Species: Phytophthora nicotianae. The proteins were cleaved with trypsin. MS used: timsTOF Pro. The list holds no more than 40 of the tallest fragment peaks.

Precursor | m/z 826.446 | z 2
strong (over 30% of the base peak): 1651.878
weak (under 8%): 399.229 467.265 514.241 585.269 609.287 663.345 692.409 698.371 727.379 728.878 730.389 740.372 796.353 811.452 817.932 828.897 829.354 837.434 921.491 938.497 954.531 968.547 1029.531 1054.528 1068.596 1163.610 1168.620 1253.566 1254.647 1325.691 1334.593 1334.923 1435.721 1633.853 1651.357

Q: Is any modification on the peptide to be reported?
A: Yes, the peptide bears deamidation on N12.

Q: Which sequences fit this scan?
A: VVQASLDQLLAN[Deamidated]SHR
Confidence: highly likely

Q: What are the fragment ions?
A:
| m/z | ion |
|---|---|
| 514.241 | y4 |
| 585.269 | y5 +A |
| 698.371 | y6 +L |
| 811.452 | y7 +L |
| 1054.528 | y9 +DQ |
| 1254.647 | y11 +SL |
| 1325.691 | y12 +A |
| 663.345 | y12 2+ |
| 727.379 | y13 2+ +Q |
| 954.531 | b9 |
| 921.491 | y8-H2O |
| 1435.721 | y13-H2O |
| 467.265 | b5-H2O |
| 730.389 | b14-H2O 2+ |
| 817.932 | prec-NH3 2+ |
| 1651.878 | prec |

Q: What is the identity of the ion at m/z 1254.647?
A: The signal at m/z 1254.647 is annotated y11: the last 11 residues (SLDQLLANSHR), charge 1+.

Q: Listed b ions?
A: b9.